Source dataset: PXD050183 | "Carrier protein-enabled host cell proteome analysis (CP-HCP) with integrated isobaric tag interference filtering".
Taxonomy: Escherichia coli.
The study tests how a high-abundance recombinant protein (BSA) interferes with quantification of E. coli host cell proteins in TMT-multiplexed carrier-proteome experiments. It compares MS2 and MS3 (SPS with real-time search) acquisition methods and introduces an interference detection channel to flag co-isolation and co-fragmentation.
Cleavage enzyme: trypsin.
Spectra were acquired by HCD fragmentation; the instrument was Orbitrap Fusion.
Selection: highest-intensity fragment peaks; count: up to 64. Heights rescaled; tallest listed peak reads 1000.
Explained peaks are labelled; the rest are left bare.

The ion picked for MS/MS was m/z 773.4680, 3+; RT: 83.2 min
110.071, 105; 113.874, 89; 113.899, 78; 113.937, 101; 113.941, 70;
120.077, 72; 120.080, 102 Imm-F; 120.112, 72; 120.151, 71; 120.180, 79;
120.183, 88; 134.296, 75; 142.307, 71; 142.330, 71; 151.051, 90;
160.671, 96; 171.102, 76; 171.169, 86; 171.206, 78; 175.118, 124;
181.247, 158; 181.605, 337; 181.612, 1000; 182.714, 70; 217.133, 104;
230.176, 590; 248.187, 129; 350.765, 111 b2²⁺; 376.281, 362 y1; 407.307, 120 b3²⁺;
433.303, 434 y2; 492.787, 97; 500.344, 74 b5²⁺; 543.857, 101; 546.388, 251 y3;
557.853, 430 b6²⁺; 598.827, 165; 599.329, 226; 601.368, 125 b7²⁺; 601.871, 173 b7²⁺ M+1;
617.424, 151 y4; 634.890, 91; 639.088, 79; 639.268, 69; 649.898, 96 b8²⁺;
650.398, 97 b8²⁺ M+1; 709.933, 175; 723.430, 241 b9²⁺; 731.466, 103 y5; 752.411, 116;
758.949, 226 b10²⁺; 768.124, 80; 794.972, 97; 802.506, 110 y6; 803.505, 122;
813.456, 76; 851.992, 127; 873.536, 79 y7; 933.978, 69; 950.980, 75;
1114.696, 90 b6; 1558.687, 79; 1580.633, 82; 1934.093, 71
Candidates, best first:
1. [+229.1629]-K[+229.1629]LLT[+27.9949]GDSPFAANALGK[+229.1629], highly likely
Formula: C97[13C]12H179N22[15N]3O29
Calculated monoisotopic mass: 2317.3614 Da
Precursor mass error: +8.9 ppm
Backbone bonds with an ion: 13 of 15
Neutral mass: 2317.382 Da
Order not shown by the fragments: K1-L2, T4-G5